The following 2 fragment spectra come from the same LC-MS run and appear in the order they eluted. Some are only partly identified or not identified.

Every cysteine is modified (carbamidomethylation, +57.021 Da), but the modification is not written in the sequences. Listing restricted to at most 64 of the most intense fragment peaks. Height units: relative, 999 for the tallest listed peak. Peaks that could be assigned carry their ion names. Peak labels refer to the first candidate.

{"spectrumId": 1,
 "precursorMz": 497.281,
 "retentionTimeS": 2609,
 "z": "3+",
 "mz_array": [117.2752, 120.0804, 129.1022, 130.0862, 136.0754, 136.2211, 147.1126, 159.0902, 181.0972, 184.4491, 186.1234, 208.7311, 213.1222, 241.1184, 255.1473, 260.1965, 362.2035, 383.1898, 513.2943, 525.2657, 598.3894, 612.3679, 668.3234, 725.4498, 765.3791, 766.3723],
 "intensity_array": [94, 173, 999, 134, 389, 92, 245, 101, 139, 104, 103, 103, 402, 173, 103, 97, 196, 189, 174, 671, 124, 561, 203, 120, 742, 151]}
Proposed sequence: unidentified

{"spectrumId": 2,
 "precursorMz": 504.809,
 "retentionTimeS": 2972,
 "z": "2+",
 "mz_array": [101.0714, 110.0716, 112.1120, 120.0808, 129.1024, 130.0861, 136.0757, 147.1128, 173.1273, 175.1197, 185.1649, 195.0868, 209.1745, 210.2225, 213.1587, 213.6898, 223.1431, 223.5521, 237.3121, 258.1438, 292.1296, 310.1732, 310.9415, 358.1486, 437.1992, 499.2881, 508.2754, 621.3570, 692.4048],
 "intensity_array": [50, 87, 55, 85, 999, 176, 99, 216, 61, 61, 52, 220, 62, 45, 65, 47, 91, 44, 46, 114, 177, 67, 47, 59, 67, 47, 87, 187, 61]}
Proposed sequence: not identified

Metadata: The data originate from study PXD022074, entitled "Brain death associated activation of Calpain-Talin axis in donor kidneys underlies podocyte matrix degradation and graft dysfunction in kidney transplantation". Sample organism: Homo sapiens. Sample conditions: run type: fraction series; material: kidney cortex biopsy, pooled; fraction: gel slice 24. The digesting enzyme was trypsin. Measured on Q Exactive HF.